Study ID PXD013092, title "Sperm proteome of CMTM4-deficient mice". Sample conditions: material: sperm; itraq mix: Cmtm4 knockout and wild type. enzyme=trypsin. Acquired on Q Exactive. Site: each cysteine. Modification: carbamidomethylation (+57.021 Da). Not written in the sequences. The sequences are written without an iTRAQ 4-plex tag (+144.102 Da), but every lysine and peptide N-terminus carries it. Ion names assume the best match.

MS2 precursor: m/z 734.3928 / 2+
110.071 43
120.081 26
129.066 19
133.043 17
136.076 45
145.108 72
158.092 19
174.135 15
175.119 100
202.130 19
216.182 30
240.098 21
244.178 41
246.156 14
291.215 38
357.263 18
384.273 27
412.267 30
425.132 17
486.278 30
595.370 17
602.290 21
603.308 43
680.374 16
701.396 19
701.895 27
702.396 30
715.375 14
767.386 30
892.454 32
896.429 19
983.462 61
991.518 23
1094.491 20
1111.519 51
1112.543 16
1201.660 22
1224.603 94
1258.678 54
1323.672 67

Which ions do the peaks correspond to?
175.119: y1 | 767.386: y6 | 896.429: y7 | 983.462: y8 | 1111.519: y9 | 1224.603: y10 | 244.178: b1 | 357.263: b2 | 701.396: b5 | 158.092: y1-NH3 | 1094.491: y9-NH3 | 216.182: a1 | 120.081: imm(F) | 133.043: imm(C(cam)) | 145.108: whole tag

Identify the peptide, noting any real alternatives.
* VLQSEFCTAIR [99%]